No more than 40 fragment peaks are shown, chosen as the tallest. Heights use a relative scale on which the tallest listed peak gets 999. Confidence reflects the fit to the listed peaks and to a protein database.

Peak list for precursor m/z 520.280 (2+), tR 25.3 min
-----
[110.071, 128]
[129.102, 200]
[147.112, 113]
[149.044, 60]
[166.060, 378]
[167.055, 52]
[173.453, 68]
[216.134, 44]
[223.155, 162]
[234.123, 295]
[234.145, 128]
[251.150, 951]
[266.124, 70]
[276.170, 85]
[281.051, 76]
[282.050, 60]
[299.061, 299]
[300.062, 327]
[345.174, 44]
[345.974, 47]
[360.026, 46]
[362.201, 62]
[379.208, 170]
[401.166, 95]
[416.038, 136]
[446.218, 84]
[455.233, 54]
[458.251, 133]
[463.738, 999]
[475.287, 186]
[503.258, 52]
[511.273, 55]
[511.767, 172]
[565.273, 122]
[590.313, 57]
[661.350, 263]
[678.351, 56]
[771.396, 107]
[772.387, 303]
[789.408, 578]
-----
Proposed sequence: IHQADIQSK
ID confidence: confident
Alternatives: nothing close
Modifications: none
Elemental formula: C44H74N14O15
Intensity explained: 68%
Residues whose order the peaks leave open: none
Explained peaks: {"463.738": "y8++", "251.150": "b2", "789.408": "y7", "772.387": "y7-NH3", "661.350": "y6", "129.102": "y1-H2O", "475.287": "y4", "511.767": "prec-NH3++", "379.208": "b3", "223.155": "a2", "234.145": "y2", "110.071": "imm. H", "565.273": "b5", "147.112": "y1", "771.396": "y7-H2O", "266.124": "int(HQ)", "362.201": "y3", "590.313": "y5", "678.351": "b6", "511.273": "prec-H2O++", "216.134": "y2-H2O", "345.174": "y3-NH3"}

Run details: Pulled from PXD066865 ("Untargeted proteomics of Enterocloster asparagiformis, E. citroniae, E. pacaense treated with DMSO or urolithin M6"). Sample conditions: material: cell lysate; treatment: vehicle (DMSO); time: 4 h. The protease used was trypsin. Mass spectrometer: Orbitrap Fusion.